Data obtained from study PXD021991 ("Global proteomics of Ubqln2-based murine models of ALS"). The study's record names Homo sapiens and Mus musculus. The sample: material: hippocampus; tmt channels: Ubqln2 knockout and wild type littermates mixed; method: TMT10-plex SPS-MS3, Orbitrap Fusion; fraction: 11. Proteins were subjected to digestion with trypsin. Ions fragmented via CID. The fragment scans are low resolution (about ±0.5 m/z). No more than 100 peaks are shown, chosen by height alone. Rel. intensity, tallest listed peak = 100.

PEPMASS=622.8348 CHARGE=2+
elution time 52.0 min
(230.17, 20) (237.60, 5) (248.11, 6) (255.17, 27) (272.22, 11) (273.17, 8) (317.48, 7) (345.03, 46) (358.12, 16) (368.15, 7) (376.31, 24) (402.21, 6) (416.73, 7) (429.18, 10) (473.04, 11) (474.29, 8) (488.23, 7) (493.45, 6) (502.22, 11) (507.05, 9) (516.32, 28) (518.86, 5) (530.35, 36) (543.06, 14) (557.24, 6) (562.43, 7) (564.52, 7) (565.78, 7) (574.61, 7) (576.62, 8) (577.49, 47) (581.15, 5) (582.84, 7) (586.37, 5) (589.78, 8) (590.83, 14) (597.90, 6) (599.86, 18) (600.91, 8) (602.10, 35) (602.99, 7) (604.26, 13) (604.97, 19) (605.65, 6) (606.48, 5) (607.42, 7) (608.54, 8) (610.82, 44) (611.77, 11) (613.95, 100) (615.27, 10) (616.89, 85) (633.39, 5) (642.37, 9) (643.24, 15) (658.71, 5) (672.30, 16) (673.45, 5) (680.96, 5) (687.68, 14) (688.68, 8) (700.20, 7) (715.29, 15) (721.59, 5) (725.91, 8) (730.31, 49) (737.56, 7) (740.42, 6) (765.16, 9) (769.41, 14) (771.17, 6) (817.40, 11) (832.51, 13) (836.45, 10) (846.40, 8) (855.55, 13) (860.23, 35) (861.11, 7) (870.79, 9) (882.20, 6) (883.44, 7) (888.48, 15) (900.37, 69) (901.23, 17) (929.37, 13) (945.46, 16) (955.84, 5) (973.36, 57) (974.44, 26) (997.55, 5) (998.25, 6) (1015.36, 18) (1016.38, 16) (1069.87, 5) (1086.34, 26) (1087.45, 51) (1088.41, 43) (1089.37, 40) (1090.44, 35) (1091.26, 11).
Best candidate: (tmt)-DGQIGC(cam)LPR - firm
Modified residues: a TMT 6/10/11-plex tag on the N-terminus and carbamidomethylation on C6 | Formula: C49[13C]4H90N15[15N]O16S | Calculated mass: 1243.6546 Da | Share of listed intensity explained: 31% | Backbone bonds with an ion: 7 of 8 | From protein: CCN family member 3 (Ccn3, Q64299) | Species: Mus musculus
Ions assigned:
| m/z | ion |
|---|---|
| 345.03 | b_1 |
| 358.12 | y_6^2+ |
| 368.15 | y_3-17 |
| 402.21 | b_2 |
| 502.22 | a_3 |
| 602.10 | y_5 |
| 602.99 | y_5 iso1 |
| 613.95 | parent-18^2+ |
| 615.27 | a_4 |
| 643.24 | b_4 |
| 672.30 | a_5 |
| 700.20 | b_5 |
| 715.29 | y_6 |
| 860.23 | b_6 |
| 861.11 | b_6 iso1 |
| 900.37 | y_8 |
| 901.23 | y_8 iso1 |
| 973.36 | b_7 |
| 974.44 | b_7 iso1 |